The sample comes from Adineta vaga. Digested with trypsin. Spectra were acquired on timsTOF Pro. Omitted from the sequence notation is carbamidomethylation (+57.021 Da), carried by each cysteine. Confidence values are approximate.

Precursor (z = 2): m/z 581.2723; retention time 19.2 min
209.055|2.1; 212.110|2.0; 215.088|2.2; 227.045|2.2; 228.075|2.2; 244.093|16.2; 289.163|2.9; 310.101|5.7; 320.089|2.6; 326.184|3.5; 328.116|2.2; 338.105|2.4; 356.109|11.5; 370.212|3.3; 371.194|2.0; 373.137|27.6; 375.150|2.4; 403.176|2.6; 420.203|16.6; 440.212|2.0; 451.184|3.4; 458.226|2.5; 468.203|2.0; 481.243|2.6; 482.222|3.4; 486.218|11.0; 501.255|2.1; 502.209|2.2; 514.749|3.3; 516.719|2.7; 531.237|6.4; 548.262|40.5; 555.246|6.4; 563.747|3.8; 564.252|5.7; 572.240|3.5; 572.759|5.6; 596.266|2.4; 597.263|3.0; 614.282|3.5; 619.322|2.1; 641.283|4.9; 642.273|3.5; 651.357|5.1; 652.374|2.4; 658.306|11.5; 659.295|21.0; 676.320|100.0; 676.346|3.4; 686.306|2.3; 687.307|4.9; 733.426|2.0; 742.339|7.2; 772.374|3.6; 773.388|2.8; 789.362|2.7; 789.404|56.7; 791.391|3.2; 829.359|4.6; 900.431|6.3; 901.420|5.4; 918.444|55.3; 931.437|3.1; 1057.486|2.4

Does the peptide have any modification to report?
No modifications to list.

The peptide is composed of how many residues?
Length: 10 residues.

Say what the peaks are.
676.320,y6
789.404,y7
918.444,y8
548.262,y5
373.137,b3
659.295,y6-NH3
420.203,y4
244.093,b2
356.109,b3-NH3
486.218,b4
742.339,b6
531.237,y5-NH3
900.431,y8-H2O
572.759,precursor-NH3++
901.420,y8-NH3
772.374,y7-NH3
614.282,b5
370.212,internal IQQ
514.749,y9-H2O++
289.163,y3
403.176,y4-NH3
458.226,a4
596.266,b5-H2O
371.194,internal QEI

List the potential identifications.
DQEIQQMGGR
ID confidence: 0.99
Also possible: n/a

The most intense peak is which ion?
Ion: y6. m/z: 676.320. Corresponds to the last 6 residues (QQMGGR), charge 1+.

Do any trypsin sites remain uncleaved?
Zero missed sites.

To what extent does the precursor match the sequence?
Theory gives m/z 581.2695; the error is then +4.8 ppm.